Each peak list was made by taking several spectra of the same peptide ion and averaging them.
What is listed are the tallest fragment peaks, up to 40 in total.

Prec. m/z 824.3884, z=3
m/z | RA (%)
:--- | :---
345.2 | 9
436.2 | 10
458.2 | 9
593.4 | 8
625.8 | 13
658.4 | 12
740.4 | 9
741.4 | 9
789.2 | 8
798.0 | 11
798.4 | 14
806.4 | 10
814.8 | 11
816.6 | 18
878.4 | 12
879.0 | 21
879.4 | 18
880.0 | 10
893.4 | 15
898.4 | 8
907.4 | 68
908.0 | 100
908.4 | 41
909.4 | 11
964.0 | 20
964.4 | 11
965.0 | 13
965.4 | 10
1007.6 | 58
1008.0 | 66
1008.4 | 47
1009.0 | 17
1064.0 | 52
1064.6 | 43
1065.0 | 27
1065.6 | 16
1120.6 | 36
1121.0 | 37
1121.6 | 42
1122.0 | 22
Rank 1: AC(cam)LISLGYDVENDKQGDAEFAR
Posterior probability: 90%
Calculated mass: 2470.1435 Da | Backbone bonds with an ion: 10 of 21 | Stretches of unproven order: A1-C2, D9-E11, N12-K14, Q15-D17, A18-R22
Peak annotations: y_5 593.4 | y_8 +QGD 893.4 | y_11²⁺ +NDK 625.8 | y_15²⁺ 879.0 | y_16²⁺ +G 907.4 | y_17²⁺ +L 964.0 | y_18²⁺ +S 1007.6 | y_19²⁺ +I 1064.0 | y_20²⁺ +L 1121.0 | b_3 +AC(cam)L 345.2 | b_4 +I 458.2 | b_6 +SL 658.4 | b_8 +GY 878.4 | y_16-H2O²⁺ 898.4

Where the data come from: The biological material was derived from Danio rerio. Spectra were acquired by CID fragmentation. Fragment m/z values are accurate only to about 0.5.